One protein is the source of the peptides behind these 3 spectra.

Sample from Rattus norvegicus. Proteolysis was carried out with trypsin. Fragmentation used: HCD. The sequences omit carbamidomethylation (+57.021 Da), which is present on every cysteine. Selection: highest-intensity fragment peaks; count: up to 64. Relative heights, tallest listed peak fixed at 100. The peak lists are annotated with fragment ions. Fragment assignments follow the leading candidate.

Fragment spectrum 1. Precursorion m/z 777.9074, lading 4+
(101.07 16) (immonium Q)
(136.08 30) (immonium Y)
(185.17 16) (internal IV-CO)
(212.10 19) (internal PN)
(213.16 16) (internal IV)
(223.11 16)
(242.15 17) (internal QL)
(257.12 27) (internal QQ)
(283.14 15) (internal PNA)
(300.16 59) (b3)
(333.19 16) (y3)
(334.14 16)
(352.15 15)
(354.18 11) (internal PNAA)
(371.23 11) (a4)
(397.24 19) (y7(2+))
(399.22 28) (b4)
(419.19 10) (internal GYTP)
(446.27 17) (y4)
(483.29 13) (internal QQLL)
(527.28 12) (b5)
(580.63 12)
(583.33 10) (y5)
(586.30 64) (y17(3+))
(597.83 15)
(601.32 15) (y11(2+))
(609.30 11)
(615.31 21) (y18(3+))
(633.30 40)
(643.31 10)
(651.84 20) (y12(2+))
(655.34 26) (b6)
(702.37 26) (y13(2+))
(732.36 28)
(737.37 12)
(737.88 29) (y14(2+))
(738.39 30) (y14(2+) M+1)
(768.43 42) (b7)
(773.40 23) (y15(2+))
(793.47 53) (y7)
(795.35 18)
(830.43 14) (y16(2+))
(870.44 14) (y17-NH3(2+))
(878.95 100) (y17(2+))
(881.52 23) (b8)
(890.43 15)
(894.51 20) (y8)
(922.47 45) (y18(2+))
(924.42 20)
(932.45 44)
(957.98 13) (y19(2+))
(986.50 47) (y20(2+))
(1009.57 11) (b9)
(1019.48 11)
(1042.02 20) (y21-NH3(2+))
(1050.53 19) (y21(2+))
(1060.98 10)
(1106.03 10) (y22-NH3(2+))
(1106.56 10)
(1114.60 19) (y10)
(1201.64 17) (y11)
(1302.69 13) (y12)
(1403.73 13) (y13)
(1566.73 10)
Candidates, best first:
1) ADIVQQLLQQGASPNAATTSGYTPLHLSAR, 99%

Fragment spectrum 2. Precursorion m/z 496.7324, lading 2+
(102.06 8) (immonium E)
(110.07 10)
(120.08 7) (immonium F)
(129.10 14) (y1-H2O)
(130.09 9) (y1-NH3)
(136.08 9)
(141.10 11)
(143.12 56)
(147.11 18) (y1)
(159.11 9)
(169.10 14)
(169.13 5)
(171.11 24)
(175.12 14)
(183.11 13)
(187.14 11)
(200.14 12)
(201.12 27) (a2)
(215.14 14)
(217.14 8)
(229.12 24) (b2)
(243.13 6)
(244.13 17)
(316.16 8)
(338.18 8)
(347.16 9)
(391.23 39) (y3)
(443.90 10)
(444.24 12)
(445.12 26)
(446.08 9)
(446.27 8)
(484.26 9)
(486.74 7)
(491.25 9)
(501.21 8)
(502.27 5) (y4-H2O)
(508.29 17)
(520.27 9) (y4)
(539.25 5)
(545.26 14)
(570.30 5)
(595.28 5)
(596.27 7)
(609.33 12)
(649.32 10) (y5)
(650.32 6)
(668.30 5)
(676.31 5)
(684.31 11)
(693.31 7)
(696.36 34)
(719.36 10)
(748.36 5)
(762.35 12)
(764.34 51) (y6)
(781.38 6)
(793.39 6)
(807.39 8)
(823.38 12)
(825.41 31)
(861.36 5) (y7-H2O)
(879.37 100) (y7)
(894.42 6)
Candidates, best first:
1) IDDEEPFK, 99%

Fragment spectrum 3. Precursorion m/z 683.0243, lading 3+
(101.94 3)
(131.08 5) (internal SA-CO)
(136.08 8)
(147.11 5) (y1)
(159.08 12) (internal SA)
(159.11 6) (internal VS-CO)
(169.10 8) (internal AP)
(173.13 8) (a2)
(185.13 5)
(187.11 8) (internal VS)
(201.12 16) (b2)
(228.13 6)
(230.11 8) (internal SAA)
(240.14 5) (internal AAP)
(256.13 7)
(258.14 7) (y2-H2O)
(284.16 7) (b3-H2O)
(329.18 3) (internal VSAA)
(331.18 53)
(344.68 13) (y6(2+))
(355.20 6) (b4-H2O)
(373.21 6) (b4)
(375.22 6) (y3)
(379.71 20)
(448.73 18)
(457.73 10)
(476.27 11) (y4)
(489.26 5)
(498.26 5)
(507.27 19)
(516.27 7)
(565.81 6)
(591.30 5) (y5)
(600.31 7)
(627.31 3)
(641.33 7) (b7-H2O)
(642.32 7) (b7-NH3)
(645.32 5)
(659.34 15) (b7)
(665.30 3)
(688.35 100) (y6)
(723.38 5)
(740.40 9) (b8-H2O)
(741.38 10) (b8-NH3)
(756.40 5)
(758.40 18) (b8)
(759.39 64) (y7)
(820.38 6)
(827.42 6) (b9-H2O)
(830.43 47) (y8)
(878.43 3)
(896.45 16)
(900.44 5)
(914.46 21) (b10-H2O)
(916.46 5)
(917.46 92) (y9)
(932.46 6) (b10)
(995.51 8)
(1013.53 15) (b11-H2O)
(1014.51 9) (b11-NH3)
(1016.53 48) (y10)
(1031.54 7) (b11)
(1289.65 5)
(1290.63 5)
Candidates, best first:
1) ISTATNAVSSVVSAAPDTVEK, 99%

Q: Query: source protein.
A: Ankyrin-3 (Ank3, O70511).